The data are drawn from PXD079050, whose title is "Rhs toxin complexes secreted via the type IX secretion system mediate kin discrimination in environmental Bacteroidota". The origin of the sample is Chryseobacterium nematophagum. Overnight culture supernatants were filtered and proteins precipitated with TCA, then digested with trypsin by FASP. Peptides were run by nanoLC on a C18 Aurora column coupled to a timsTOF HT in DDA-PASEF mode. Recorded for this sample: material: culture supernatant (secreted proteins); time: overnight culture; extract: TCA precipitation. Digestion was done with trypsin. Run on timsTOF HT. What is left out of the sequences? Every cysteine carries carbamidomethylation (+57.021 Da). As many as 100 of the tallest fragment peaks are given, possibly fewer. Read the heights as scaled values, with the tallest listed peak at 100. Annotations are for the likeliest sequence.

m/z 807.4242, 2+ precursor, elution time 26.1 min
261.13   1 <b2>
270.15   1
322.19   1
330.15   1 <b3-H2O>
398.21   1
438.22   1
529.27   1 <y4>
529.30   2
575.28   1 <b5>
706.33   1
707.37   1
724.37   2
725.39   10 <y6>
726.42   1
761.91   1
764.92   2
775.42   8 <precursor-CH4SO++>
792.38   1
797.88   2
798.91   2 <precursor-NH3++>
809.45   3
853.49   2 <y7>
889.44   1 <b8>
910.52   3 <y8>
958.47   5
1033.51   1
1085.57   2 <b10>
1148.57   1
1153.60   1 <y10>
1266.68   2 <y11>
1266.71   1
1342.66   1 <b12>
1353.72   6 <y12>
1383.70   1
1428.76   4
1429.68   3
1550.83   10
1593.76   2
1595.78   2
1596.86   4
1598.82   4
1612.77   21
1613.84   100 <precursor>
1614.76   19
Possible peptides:
1. M[Oxidation]ISLNEGKPVQEPR | 0.90
Cleavages seen: 9 of 13
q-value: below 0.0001
Residues the ladder does not order: M1-I2, P9-V10, Q11-E12, P13-R14